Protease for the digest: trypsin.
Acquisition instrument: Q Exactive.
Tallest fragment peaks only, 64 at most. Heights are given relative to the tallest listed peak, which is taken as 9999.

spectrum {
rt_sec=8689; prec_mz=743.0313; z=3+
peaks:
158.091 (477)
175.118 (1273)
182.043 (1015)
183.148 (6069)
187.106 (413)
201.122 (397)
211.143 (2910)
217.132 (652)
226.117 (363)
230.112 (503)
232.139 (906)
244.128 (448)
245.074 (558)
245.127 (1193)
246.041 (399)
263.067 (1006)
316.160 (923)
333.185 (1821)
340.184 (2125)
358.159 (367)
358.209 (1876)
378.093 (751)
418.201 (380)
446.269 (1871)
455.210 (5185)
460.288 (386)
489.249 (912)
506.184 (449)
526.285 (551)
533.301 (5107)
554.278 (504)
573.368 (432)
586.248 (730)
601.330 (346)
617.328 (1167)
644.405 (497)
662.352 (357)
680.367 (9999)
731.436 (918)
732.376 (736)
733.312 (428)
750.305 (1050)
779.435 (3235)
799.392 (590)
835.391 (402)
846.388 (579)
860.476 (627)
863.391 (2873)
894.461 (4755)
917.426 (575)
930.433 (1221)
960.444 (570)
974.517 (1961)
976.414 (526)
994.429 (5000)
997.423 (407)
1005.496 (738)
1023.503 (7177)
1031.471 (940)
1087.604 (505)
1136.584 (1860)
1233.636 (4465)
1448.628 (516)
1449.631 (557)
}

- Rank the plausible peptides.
  DM(+15.99)DKPFLMPIEDVFSITGR
Estimated probability: 99%
Not ruled out: n/a

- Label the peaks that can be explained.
  y1: 175.118
y2: 232.139
y3: 333.185
y4: 446.269
y5: 533.301
y6: 680.367
y7: 779.435
y8: 894.461
y9: 1023.503
y10: 1136.584
y11: 1233.636
y11++: 617.328
b2: 263.067
b3: 378.093
b4: 506.184
b6: 750.305
b7: 863.391
b8: 994.429
b12: 1448.628
y1-NH3: 158.091
y3-NH3: 316.160
y6-H2O: 662.352
y9-H2O: 1005.496
b7-CH4SO: 799.392
b8-CH4SO: 930.433
b8-H2O: 976.414
a7: 835.391
int. PI-CO: 183.148
int. SI: 201.122
int. PI: 211.143
int. PF-CO: 217.132
int. DK: 244.128
int. ED: 245.074
int. PF: 245.127
int. PIE: 340.184
int. IED: 358.159
int. PFL: 358.209
int. PIED: 455.210
int. PFLM: 489.249
int. PIEDV: 554.278
b12 isotope: 1449.631

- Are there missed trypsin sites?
  No missed cleavages.

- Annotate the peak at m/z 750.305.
  m/z 750.305: b6, the first 6 residues (DMDKPF), charge 1+.

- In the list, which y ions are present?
  y1, y2, y3, y4, y5, y6, y7, y8, y9, y10 and y11.

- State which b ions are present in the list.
  b2, b3, b4, b6, b7, b8 and b12.